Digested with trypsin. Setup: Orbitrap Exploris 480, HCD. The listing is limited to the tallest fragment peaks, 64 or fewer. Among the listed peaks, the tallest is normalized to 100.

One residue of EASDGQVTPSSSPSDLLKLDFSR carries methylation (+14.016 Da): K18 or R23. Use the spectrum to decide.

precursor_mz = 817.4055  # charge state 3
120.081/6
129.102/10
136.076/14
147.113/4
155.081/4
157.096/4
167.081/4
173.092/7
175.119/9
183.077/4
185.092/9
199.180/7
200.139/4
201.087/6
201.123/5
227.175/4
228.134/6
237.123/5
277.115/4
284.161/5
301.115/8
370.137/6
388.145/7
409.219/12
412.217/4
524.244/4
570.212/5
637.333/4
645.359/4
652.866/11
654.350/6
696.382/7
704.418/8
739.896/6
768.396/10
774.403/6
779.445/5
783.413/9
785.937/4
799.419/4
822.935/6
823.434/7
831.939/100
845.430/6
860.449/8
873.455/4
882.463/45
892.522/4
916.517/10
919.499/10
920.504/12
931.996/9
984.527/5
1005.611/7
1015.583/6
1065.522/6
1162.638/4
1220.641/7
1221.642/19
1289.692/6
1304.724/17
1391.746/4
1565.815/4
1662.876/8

The peptide is EASDGQVTPSSSPSDLLK(me)LDFSR; the site is K18. Compatible with y1+ at 175.119, y3+ at 409.219 and y5+ at 637.333: K18. Not compatible: R23.

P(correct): 90%
Fragment matches:
m/z 175.119: y1+
m/z 409.219: y3+
m/z 524.244: y4+
m/z 637.333: y5+
m/z 779.445: y6+
m/z 892.522: y7+
m/z 1005.611: y8+
m/z 1304.724: y11+
m/z 652.866: y11++
m/z 1391.746: y12+
m/z 696.382: y12++
m/z 739.896: y13++
m/z 1565.815: y14+
m/z 783.413: y14++
m/z 1662.876: y15+
m/z 831.939: y15++
m/z 882.463: y16++
m/z 931.996: y17++
m/z 201.087: b2+
m/z 774.403: y14-H2O++
m/z 822.935: y15-H2O++
m/z 823.434: y15-NH3++
m/z 873.455: y16-H2O++
m/z 183.077: b2-H2O+
m/z 570.212: b6-H2O+
m/z 173.092: a2+
m/z 157.096: internal-PS-CO
m/z 167.081: internal-PS-H2O
m/z 185.092: internal-PS
m/z 199.180: internal-LL-CO
m/z 200.139: internal-QV-CO
m/z 201.123: internal-VT
m/z 227.175: internal-LL
m/z 228.134: internal-QV
m/z 301.115: internal-DGQ
m/z 388.145: internal-SDGQ
m/z 120.081: immonium F